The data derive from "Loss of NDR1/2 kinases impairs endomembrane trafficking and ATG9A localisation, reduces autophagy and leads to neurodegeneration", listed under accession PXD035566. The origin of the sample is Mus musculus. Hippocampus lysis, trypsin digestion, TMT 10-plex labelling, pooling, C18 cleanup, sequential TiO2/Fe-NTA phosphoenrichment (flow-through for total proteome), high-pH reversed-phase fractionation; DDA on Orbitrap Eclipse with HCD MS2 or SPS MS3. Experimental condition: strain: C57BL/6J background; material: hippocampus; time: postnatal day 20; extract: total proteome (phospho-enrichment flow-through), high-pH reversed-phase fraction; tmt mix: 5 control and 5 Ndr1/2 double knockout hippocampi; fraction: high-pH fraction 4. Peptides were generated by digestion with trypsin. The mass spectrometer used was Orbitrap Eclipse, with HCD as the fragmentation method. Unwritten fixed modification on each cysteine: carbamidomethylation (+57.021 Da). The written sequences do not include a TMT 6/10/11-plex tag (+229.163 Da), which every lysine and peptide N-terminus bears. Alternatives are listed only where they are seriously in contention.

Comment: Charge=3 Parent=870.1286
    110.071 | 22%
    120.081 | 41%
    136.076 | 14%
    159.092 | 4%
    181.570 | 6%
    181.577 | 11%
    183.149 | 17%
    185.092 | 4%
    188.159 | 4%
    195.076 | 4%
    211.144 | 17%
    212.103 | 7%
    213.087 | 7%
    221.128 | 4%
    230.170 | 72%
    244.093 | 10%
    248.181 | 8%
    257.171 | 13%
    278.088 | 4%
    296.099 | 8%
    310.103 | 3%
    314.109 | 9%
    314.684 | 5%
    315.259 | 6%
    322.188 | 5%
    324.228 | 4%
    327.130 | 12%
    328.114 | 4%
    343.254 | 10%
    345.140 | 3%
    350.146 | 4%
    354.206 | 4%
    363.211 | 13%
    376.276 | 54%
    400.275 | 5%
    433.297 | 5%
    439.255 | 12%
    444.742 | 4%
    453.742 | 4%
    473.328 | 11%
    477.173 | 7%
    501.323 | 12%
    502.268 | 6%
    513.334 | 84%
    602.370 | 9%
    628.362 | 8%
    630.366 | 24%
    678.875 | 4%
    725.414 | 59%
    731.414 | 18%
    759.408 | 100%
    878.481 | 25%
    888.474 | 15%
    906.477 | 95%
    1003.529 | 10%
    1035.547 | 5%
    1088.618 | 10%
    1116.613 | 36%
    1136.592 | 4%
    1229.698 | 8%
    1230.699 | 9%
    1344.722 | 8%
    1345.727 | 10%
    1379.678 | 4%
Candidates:
1. LGTEEFPLIDQTFYPN(+0.98)HK, 99%
Mods: deamidation on N16
Formula: C116[13C]8H184N24[15N]2O35
Calculated monoisotopic mass: 2607.3627 Da
Precursor error: +0.5 ppm
Bonds covered: 17 of 17
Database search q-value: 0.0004
Taxon: Mus musculus
Order not fixed by the main ion series: none
Peak assignments:
  110.071 H immonium
  120.081 F immonium
  136.076 Y immonium
  183.149 internal PL-CO
  185.092 internal PN(+0.98)-CO
  211.144 internal PL
  213.087 internal PN(+0.98)
  230.170 whole tag
  244.093 internal DQ
  257.171 y2²⁺
  314.684 y3²⁺
  315.259 a1
  324.228 internal PLI
  327.130 internal DQT-H2O
  343.254 b1
  345.140 internal DQT
  350.146 internal PN(+0.98)H
  363.211 y4²⁺
  376.276 y1
  400.275 b2
  439.255 internal PLID
  444.742 y5²⁺
  473.328 a3
  501.323 b3
  513.334 y2
  602.370 a4
  628.362 y3
  630.366 b4
  725.414 y4
  731.414 a5
  759.408 b5
  878.481 a6
  888.474 y5
  906.477 b6
  1003.529 b7
  1035.547 y6
  1088.618 a8
  1116.613 b8
  1136.592 y7
  1229.698 b9
  1230.699 b9 M+1
  1344.722 b10
  1345.727 b10 M+1
  1379.678 y9